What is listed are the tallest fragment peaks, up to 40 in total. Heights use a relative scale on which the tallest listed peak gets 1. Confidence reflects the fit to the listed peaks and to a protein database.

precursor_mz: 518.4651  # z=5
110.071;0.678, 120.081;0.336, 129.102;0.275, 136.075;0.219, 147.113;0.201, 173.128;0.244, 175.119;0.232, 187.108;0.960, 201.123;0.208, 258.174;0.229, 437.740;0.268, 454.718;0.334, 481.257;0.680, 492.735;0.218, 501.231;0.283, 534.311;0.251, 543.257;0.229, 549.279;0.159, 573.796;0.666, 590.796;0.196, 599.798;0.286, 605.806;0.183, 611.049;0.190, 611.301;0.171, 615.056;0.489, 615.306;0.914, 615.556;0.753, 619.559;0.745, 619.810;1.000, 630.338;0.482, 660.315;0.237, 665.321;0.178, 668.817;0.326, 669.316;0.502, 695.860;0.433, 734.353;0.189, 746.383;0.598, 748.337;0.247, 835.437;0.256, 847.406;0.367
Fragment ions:
ion	m/z
imm(H)	110.071
imm(Y)	136.075
y1	175.119
y4++	258.174
y7++	437.740
y8++	481.257
b9++	549.279
y10++	573.796
b10-H2O++	590.796
b10++	599.798
y11++	630.338
b11++	665.321
y12++	695.860
y13++	746.383
Peptide call: LGQYRNEVHTMLGQSTEEIRAR
Match confidence: highly likely
Chemical formula: C108H178N36O36S
Calculated mass: 2587.2925 Da
Explained intensity: 34%
Bond coverage: 8 of 21
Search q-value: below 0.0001
Neutral mass: 2587.289 Da

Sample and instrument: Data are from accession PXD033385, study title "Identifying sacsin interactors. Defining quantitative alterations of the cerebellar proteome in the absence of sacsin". The study covers Homo sapiens and Mus musculus. The sample was digested using trypsin. Precursors were fragmented using HCD.